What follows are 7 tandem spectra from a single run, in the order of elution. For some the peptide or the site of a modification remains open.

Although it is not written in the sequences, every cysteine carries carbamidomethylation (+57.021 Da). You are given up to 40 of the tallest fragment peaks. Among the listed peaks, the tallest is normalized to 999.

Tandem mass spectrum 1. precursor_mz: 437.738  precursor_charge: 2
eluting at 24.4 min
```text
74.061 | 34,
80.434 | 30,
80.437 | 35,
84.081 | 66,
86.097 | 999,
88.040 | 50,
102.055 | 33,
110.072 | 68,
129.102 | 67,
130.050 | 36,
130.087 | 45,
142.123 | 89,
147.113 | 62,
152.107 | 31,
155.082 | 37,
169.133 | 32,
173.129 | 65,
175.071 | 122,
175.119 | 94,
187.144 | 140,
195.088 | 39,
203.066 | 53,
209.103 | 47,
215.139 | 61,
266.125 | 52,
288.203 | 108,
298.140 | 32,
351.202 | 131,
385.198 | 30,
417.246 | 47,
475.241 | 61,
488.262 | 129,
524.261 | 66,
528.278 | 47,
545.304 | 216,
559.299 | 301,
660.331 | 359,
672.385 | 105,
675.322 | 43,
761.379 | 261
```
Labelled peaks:
175.12	y1 +R
288.20	y2 +L
417.25	y3 +E
545.30	y4 +Q
660.33	y5 +D
761.38	y6 +T
215.14	b2 +LT
528.28	y4-NH3
187.14	a2
74.06	immonium T
86.10	immonium L/I
88.04	immonium D
102.06	immonium E
Putative peptide: LTDQELR
Reliability: very likely, 90%
PTMs: none
Formula: C36H63N11O14
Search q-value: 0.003
Probable co-eluting peptide: DSIAHGFK (2+, m/z 437.73): y1 147.11, b2 203.07, y3 351.20, y4 488.26, y5 559.30, y6 672.39

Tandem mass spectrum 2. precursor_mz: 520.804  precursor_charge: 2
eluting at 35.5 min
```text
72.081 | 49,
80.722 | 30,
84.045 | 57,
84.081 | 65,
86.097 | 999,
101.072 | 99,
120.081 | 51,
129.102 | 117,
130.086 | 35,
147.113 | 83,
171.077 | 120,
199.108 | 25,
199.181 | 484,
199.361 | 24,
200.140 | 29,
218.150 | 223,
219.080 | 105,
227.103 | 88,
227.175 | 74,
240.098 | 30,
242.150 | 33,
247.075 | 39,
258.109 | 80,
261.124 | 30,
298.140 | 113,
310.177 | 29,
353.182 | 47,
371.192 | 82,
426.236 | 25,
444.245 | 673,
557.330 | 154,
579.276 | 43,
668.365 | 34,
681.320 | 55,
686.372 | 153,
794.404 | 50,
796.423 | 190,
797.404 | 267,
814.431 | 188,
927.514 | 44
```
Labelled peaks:
147.11	y1 +K
218.15	y2 +A
444.25	y4 +PE
557.33	y5 +L
686.37	y6 +E
814.43	y7 +Q
927.51	y8 +I
227.18	b2 +II
129.10	y1-H2O
130.09	y1-NH3
200.14	y2-H2O
426.24	y4-H2O
668.37	y6-H2O
796.42	y7-H2O
797.40	y7-NH3
199.18	a2
199.11	internal-PE-CO
227.10	internal-PE
240.10	internal-QE-H2O
242.15	internal-IQ
258.11	internal-QE
298.14	internal-PEA
353.18	internal-IQE-H2O
371.19	internal-IQE
84.05	immonium E-H2O
84.08	immonium K-NH3
86.10	immonium L/I
101.07	immonium Q
Putative peptide: IIQELPEAK
Reliability: near certain, 99%
PTMs: none
Formula: C47H81N11O15
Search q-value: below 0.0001
From protein: Small ribosomal subunit protein uS3 (rpsC, A0A0B7H212)

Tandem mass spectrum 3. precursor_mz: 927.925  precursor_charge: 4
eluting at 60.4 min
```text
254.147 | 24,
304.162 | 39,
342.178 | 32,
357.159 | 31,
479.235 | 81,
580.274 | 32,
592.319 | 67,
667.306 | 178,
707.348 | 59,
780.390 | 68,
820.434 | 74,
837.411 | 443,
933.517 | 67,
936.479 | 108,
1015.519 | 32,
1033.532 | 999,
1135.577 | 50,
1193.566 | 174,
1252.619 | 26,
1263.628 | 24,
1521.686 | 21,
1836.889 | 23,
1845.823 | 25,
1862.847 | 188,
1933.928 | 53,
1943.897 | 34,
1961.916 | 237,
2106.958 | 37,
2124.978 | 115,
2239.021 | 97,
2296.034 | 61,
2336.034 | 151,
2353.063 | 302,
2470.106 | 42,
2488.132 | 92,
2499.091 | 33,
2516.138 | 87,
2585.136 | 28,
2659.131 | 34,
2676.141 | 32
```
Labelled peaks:
304.16	y2 +ER
580.27	y4 +FE
667.31	y5 +S
780.39	y6 +I
837.41	y7 +G
936.48	y8 +V
1033.53	y9 +P
1193.57	y10 +C
342.18	b3 +NNI
479.24	b4 +H
592.32	b5 +I
707.35	b6 +D
820.43	b7 +L
933.52	b8 +L
1135.58	b10 +SD
1263.63	b11 +Q
1862.85	b16
1961.92	b17 +V
2124.98	b18 +Y
2239.02	b19 +N
2296.03	b20 +G
2353.06	b21 +G
2516.14	b22 +Y
2676.14	b23 +C
1521.69	b27^2
1015.52	y9-H2O
1845.82	b16-NH3
1943.90	b17-H2O
2106.96	b18-H2O
2336.03	b21-NH3
2499.09	b22-NH3
2659.13	b23-NH3
1933.93	a17
2488.13	a22
357.16	internal-CPV
Putative peptide: NNIHIDLLSDQTSCHNVYNGGYCPVGISFEER
Reliability: near certain, 99%
PTMs: only the fixed ones
Formula: C158H238N46O54S2
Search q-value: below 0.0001
From protein: Urocanate hydratase (hutU, A0A0B7GRK8)

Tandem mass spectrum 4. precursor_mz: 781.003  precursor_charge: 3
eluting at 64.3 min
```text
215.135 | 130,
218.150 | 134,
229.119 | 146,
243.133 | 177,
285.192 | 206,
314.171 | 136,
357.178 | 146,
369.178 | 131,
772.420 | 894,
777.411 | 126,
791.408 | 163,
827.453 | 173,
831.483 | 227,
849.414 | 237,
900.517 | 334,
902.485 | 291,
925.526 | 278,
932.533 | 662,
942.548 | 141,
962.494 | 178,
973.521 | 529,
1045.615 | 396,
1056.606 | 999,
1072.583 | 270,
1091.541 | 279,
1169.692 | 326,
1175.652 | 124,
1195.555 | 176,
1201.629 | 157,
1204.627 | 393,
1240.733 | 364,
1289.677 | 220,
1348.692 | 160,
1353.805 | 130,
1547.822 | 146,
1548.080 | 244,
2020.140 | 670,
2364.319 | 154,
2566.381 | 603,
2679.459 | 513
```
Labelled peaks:
1091.54	b10
369.18	b4-H2O
Putative peptide: AVTDLYEIDARDPDDM(+15.99)ADNW
Reliability: toss-up, 60%
Probable co-eluting peptide: GAAIELSDGSTVHSDITILAIGVKPENTLAK (4+, m/z 780.92): y2 218.15, y7 772.42, y8 900.52, y10 1056.61, y11 1169.69, y12 1240.73, y13 1353.81, y19 2020.14, y23 2364.32, y25 2566.38, y26 2679.46

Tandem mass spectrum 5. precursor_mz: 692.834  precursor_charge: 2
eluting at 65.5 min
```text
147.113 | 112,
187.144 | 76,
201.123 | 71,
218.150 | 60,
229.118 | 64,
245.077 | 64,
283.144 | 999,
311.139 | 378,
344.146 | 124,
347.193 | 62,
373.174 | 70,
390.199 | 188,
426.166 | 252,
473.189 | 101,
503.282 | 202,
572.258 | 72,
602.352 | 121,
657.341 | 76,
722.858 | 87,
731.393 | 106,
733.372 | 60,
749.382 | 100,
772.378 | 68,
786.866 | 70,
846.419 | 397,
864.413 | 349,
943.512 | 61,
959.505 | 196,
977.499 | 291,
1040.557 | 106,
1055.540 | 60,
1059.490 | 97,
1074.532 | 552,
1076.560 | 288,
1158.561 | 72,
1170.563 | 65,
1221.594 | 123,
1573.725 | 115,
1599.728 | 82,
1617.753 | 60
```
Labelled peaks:
147.11	y1 +K
390.20	y3 +NE
503.28	y4 +L
602.35	y5 +V
731.39	y6 +E
846.42	y7 +D
959.51	y8 +I
1074.53	y9 +D
1221.59	y10 +F
311.14	b2 +YF
426.17	b3 +D
373.17	y3-NH3
283.14	a2
201.12	internal-DI-CO
229.12	internal-DI
245.08	internal-DE
344.15	internal-DID
473.19	internal-DIDE
Putative peptide: YFDIDEVLNEK
Reliability: near certain, 99%
PTMs: none
Formula: C63H93N13O22
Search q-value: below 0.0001
From protein: Uronate isomerase (uxaC, A0A0B7H3E9)

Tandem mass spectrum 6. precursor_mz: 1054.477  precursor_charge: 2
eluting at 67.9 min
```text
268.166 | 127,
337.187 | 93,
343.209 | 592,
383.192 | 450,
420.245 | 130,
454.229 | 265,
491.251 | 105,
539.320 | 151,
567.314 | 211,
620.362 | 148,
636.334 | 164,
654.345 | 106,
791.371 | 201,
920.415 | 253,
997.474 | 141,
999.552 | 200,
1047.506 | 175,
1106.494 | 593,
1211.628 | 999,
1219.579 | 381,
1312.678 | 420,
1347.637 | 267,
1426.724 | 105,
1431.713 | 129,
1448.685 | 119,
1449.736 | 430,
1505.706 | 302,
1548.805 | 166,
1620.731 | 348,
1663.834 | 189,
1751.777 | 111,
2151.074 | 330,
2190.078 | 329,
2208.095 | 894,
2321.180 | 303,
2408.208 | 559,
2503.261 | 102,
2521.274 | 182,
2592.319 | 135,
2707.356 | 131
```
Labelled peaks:
343.21	y3 +PAR
791.37	y7
920.42	y8 +E
1106.49	y9 +W
1219.58	y10 +L
1347.64	y11 +Q
1448.69	y12 +T
1505.71	y13 +G
1620.73	y14 +D
1751.78	y15 +M
Putative peptide: GLGEMDGTQLWETTMDPAR
Reliability: near certain, 99%
PTMs: none
Formula: C88H138N24O32S2
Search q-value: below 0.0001
Probable co-eluting peptide: AIPGLDALSIGPNLYDVHTPDEHLSISSVK (3+, m/z 1053.55): y4 420.25, b6 567.31, y6 620.36, y9 999.55, y11 1211.63, y12 1312.68, y13 1449.74, y14 1548.81, y15 1663.83, y19 2151.07, y20 2208.10, y21 2321.18, y22 2408.21, y24 2592.32, y25 2707.36

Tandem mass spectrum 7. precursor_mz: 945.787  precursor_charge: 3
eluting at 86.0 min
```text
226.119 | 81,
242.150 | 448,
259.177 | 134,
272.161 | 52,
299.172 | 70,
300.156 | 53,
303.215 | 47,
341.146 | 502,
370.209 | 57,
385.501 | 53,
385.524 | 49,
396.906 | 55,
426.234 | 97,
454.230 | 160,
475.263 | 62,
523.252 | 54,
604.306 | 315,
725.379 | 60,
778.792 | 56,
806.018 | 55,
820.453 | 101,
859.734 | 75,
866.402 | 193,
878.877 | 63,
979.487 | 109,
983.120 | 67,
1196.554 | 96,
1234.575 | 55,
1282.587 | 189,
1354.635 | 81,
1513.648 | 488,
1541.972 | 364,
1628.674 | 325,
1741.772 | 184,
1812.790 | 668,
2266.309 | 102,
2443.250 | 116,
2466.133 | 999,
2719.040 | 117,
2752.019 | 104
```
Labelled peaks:
303.22	y2 +RK
475.26	y4 +GD
604.31	y5 +E
866.40	y7 +FD
979.49	y8 +L
1282.59	y11 +SSE
1513.65	y13 +CA
1628.67	y14 +D
1741.77	y15 +L
2466.13	y23
242.15	b3 +AGL
370.21	b4 +Q
226.12	internal-QP
272.16	internal-SIA
299.17	internal-GLQ
300.16	internal-ADI
341.15	internal-PGAD
454.23	internal-PGADI
Putative peptide: AGLQPGADISIALDCASSELFDEGDRK
Reliability: very likely, 90%
PTMs: only the fixed ones
Formula: C119H191N33O45S
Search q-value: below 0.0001
From protein: Enolase (eno, A0AAE6M6D2)

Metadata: Experimental condition: organism: Treponema phagedenis; material: cell pellet. The digestion used trypsin. The mass spectrometer was Q Exactive.